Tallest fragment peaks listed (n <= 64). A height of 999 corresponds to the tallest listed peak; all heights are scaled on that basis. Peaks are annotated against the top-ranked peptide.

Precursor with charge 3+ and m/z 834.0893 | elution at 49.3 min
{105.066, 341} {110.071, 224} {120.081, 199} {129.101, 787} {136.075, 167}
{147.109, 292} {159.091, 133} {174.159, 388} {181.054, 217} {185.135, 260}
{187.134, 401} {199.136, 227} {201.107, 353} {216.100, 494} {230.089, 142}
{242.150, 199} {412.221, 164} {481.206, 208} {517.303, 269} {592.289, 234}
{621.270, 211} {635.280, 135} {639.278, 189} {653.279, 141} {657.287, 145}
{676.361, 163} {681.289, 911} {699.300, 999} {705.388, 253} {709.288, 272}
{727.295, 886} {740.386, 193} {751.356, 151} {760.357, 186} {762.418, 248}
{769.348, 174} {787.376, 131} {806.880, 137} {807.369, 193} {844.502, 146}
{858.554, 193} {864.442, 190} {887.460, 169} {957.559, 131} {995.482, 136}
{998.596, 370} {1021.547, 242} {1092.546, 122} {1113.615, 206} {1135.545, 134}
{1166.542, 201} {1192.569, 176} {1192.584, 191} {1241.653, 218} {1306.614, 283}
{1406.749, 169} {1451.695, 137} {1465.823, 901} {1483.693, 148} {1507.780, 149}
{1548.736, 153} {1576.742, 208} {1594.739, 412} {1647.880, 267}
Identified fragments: y7 887.460, y9 1135.545, y11 1306.614, y13 2+ 760.357, b2 216.100, b7 740.386, y1-H2O 129.101, y13-H2O 2+ 751.356, immonium H 110.071, immonium F 120.081
Candidate: SQPSNLLQLNVGNTM[+15.9949]FVDEHLK
Estimated confidence: fair
Precursor neutral mass: 2499.246 Da

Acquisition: The proteins underwent trypsin digestion.